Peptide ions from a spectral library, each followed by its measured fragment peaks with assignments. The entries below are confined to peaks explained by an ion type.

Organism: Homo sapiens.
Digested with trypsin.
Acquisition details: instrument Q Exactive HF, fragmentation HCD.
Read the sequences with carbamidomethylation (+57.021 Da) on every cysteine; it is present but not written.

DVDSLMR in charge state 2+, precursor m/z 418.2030
104.053/47 [immonium M] | 112.087/36 [immonium R-NH3] | 158.092/74 [y1-NH3+] | 175.119/507 [y1+] | 187.108/999 [a2+] |
215.102/111 [b2+] | 245.126/70 [y4-NH3++] | 289.133/69 [y2-NH3+] | 298.140/31 [int. DSL-H2O] | 306.160/46 [y2+] |
316.150/34 [int. DSL] | 402.213/59 [y3-NH3+] | 506.276/258 [y4+] | 603.294/40 [y5-H2O+] | 621.302/593 [y5+]
Probability correct: 85%

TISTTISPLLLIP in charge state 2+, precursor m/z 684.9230
116.071/999 [y1+] | 187.144/945 [a2+] | 189.086/63 [int. ST] | 199.180/77 [int. LL-CO] | 201.124/46 [int. IS] |
211.144/82 [y2-H2O+] | 215.139/361 [b2+] | 227.175/54 [int. LL] | 229.155/163 [y2+] | 298.178/77 [int. ISP] |
302.171/54 [b3+] | 324.228/128 [y3-H2O+] | 385.210/79 [b4-H2O+] | 411.260/121 [int. ISPL] | 437.313/102 [y4-H2O+] |
486.257/78 [b5-H2O+] | 550.398/58 [int. PLLLI] | 599.341/83 [b6-H2O+] | 617.349/44 [b6+] | 704.383/59 [b7+] |
896.505/126 [b9-H2O+] | 914.515/171 [b9+] | 1009.591/153 [b10-H2O+] | 1027.604/88 [b10+]
Probability correct: 99%